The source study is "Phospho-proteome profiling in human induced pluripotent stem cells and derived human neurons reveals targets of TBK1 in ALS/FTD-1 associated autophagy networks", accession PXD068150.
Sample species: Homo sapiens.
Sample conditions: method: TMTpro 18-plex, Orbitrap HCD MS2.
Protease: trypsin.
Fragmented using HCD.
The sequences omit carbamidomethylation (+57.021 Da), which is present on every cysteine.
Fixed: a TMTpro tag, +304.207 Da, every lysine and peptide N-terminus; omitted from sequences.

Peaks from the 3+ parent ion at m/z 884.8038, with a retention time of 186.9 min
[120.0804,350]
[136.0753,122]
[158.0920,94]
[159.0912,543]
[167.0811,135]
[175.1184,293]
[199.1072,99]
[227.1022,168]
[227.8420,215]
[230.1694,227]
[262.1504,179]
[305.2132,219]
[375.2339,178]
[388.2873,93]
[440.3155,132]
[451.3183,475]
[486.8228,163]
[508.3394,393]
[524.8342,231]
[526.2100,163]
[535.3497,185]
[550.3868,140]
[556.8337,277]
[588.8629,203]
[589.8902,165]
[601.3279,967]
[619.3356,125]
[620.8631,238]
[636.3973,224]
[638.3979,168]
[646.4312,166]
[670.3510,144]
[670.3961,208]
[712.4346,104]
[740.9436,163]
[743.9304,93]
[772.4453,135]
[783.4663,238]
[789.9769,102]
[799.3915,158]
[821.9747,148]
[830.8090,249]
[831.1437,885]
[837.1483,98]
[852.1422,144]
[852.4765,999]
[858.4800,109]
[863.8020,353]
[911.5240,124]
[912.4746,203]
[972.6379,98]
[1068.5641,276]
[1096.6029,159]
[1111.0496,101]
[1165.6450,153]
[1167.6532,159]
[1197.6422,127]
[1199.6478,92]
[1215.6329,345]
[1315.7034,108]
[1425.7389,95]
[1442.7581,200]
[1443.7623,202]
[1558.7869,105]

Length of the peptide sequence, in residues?
17 residues.

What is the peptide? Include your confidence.
KM[+15.9949]IDQVFGVLES[+79.9663]PELSR
Confidence in the match: 99%
Also possible: none

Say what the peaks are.
y5 at 601.3279, immonium F at 120.0804, y11-H3PO4 at 1215.6329, y1 at 175.1184, b4++ at 556.8337, y10-H3PO4 at 1068.5641, b5++ at 620.8631, tag ion at 305.2132, b6++ at 670.3961, y8-H3PO4 at 912.4746, y13-H3PO4 isotope at 1443.7623, y13-H3PO4 at 1442.7581, y2 at 262.1504, y3 at 375.2339, y7-H3PO4 at 799.3915, b9++ at 821.9747, y6-H3PO4 at 670.3510, precursor-H3PO4+++ at 852.1422, b8++ at 772.4453, y1-NH3 at 158.0920, b7++ at 743.9304

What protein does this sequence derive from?
Centrosomal protein of 170 kDa protein B (CEP170B, Q9Y4F5), residues 586 to 602.

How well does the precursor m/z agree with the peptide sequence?
+0.2 ppm, based on a calculated m/z of 884.8036.

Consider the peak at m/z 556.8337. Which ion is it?
Assignment for m/z 556.8337: b4++, i.e. the first 4 residues (KMID), charge 2+.